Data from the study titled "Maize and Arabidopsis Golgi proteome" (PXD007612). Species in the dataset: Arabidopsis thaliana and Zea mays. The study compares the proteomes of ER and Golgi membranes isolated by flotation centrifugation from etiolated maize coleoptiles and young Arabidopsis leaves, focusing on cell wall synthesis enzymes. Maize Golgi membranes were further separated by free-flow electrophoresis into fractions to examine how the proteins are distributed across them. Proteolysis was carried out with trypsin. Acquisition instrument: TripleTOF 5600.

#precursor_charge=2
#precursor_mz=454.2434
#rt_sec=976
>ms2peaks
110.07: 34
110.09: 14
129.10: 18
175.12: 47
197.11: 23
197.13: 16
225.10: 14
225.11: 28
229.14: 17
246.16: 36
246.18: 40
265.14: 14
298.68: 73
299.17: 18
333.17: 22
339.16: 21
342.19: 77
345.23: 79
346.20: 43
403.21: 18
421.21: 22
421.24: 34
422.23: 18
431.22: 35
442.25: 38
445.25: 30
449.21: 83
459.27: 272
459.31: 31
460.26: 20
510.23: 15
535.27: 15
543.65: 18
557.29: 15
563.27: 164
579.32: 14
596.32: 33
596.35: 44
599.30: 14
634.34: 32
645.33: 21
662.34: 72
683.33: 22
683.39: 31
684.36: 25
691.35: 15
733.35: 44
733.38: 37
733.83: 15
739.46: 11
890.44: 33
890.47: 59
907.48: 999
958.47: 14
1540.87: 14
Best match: [Gln->pyro-Glu]-QISHNVAR
Assignment confidence: high
Chemical formula: C38H62N14O12
Error: +5.6 ppm
Matched intensity: 77%
Fragment assignments:
175.12 y1
246.16 y2
345.23 y3
459.27 y4
596.32 y5
298.68 y5 2+
683.39 y6
342.19 y6 2+
449.21 b4
225.11 b4 2+
563.27 b5
662.34 b6
733.35 b7
229.14 y2-NH3
442.25 y4-NH3
579.32 y5-NH3
333.17 y6-H2O 2+
431.22 b4-H2O
645.33 b6-NH3
197.13 a2
535.27 a5
634.34 a6
445.25 precursor-H2O 2+
907.48 precursor
110.07 imm. H